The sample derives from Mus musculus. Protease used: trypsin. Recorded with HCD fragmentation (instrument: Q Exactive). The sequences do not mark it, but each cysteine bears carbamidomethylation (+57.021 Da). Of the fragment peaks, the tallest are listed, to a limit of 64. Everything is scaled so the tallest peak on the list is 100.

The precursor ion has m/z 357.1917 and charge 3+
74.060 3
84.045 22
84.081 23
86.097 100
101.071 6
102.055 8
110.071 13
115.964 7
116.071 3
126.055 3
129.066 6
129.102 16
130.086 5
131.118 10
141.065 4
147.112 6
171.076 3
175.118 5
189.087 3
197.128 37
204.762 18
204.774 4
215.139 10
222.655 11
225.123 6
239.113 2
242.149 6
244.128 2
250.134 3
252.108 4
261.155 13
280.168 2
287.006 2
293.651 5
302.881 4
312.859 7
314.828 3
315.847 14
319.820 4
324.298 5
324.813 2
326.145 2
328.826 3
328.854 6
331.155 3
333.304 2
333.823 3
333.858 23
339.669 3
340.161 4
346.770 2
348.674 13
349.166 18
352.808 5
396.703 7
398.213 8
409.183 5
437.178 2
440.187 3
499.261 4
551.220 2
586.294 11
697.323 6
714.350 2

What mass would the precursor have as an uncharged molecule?
Multiplying (m/z − 1.00728) by 3 gives a neutral mass of 1068.553 Da.

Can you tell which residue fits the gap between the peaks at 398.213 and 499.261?
The two peaks differ by 101.048; this matches threonine (T), residue mass 101.048.

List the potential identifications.
ELLQSTHNK
How sure: 99%
Close rivals: nothing close

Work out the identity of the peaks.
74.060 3 y1^2
84.045 22 imm(E-H2O)
84.081 23 imm(K-NH3)
86.097 100 imm(L/I)
101.071 6 imm(Q)
102.055 8 a1
110.071 13 imm(H)
115.964 7 ?
116.071 3 ?
126.055 3 ?
129.066 6 ?
129.102 16 y1-H2O
130.086 5 y1-NH3
131.118 10 ?
141.065 4 ?
147.112 6 y1
171.076 3 internal ST-H2O
175.118 5 ?
189.087 3 internal ST
197.128 37 ?
204.762 18 ?
204.774 4 ?
215.139 10 a2
222.655 11 ?
225.123 6 b2-H2O
239.113 2 internal TH
242.149 6 internal LQ
244.128 2 y2-NH3
250.134 3 y4^2
252.108 4 internal HN
261.155 13 y2
280.168 2 ?
287.006 2 ?
293.651 5 y5^2
302.881 4 ?
312.859 7 ?
314.828 3 ?
315.847 14 ?
319.820 4 ?
324.298 5 ?
324.813 2 ?
326.145 2 internal STH
328.826 3 ?
328.854 6 ?
331.155 3 ?
333.304 2 ?
333.823 3 ?
333.858 23 ?
339.669 3 ?
340.161 4 ?
346.770 2 ?
348.674 13 y6-H2O^2
349.166 18 y6-NH3^2
352.808 5 ?
396.703 7 ?
398.213 8 y3
409.183 5 ?
437.178 2 ?
440.187 3 internal STHN
499.261 4 y4
551.220 2 ?
586.294 11 y5
697.323 6 y6-NH3
714.350 2 y6

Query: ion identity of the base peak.
The ion observed at m/z 86.097 is imm(L/I). It represents the immonium ion of leucine or isoleucine.

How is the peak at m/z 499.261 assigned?
The ion y4 accounts for m/z 499.261: the last 4 residues (THNK), charge 1+.

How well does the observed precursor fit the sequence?
Expected m/z 357.1927; deviation -2.9 ppm.